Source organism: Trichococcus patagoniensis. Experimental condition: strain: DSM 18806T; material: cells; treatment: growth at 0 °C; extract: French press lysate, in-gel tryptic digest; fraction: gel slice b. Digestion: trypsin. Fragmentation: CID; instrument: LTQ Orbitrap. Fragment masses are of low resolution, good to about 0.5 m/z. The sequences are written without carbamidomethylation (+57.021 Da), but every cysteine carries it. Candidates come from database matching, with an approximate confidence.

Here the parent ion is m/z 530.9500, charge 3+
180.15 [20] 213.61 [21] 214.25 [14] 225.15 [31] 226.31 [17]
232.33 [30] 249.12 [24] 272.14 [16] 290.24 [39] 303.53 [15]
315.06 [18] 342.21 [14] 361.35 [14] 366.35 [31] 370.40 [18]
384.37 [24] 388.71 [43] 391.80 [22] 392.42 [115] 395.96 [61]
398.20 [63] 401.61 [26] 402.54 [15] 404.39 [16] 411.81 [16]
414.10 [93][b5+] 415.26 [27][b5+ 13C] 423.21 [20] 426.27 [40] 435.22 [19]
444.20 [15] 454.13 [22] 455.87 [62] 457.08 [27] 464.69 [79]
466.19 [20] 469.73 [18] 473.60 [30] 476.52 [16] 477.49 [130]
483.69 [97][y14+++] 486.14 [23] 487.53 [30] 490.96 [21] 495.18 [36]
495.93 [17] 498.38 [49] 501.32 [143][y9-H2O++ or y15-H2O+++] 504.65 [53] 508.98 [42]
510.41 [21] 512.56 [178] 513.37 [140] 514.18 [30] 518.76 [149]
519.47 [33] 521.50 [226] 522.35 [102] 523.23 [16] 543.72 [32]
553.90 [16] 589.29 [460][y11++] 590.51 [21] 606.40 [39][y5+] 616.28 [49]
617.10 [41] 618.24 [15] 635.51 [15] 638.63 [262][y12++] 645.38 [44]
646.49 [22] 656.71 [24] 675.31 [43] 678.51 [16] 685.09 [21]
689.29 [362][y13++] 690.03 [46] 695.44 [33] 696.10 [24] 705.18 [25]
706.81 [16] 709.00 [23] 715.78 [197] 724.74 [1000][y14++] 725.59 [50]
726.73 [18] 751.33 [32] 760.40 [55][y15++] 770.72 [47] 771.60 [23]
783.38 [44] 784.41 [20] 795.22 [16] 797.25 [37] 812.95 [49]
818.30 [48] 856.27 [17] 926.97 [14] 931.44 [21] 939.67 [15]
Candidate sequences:
- AAATVASQDAVTEKTK: near certain, 99%
Modified residues: none | Monoisotopic mass: 1589.8261 Da | Precursor error: +1.3 ppm | Bond coverage: 6 of 15 | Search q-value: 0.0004 | Observed mass: 1589.828 Da